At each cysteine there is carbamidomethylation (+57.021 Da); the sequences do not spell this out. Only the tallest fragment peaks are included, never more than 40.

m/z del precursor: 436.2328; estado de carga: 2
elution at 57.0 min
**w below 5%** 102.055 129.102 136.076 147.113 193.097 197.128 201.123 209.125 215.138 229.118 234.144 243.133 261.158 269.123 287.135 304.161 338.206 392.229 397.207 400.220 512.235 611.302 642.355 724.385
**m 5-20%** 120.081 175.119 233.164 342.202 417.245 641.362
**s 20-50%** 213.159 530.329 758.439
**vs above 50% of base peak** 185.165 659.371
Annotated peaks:
mz,ion
147.11,y1 +K
234.14,y2 +S
397.21,y3 +Y
512.24,y4 +D
611.30,y5 +V
724.39,y6 +L
261.16,b2 +FL
129.10,y1-H2O
233.16,a2
120.08,immonium F
136.08,immonium Y
Proposed sequence: FLVDYSK, high
Elemental formula: C42H62N8O12
Share of listed intensity explained: 10%
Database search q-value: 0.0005
Precursor neutral mass: 870.451 Da
Likely interfering peptide: LVEIIER [z=2] - y1 175.12, b2 213.16, y2 304.16, b3 342.20, y3 417.25, y4 530.33, y5 659.37, y6 758.44

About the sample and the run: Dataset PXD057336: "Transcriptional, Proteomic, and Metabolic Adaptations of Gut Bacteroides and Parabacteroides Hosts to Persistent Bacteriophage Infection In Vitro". The proteins had been digested by trypsin. Fragmentation: HCD; instrument: Orbitrap Exploris 480.